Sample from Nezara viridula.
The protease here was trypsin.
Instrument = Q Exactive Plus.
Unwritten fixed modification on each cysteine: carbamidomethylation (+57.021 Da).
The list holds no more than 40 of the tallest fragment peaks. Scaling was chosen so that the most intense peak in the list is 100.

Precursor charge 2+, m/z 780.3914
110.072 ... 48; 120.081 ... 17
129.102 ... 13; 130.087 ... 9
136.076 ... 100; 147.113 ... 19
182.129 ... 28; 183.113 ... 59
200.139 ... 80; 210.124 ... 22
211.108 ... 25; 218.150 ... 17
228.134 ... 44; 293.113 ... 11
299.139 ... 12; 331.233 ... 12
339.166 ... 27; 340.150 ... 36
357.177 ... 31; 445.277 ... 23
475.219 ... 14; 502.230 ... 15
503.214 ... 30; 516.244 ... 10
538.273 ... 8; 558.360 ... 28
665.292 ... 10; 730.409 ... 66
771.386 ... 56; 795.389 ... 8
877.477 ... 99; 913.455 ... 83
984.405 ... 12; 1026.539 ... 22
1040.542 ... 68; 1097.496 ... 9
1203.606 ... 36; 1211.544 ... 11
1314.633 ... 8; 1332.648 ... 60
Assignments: 147.113 -> y1 +K, 218.150 -> y2 +A, 331.233 -> y3 +L, 445.277 -> y4 +N, 558.360 -> y5 +I, 730.409 -> y7 +GD, 877.477 -> y8 +F, 1040.542 -> y9 +Y, 1203.606 -> y10 +Y, 1332.648 -> y11 +E, 228.134 -> b2 +QV, 357.177 -> b3 +E, 129.102 -> y1-H2O, 130.087 -> y1-NH3, 1314.633 -> y11-H2O, 210.124 -> b2-H2O, 211.108 -> b2-NH3, 339.166 -> b3-H2O, 340.150 -> b3-NH3, 502.230 -> b4-H2O, 503.214 -> b4-NH3, 665.292 -> b5-H2O, 984.405 -> b8-H2O, 1097.496 -> b9-H2O, 1211.544 -> b10-H2O, 200.139 -> a2, 771.386 -> parent-H2O++, 293.113 -> int EY, 120.081 -> immonium F, 136.076 -> immonium Y
Best hit: QVEYYFGDINLAK
Certainty: 99%
Runners-up: none found
Elemental formula: C73H106N16O22
Theoretical neutral mass: 1558.7668 Da
Mass error: +1.0 ppm
Intensity explained: 77%
Protein's organism: Nezara viridula
Measured neutral mass: 1558.768 Da
Stretches of unproven order: Q1-V2, G7-D8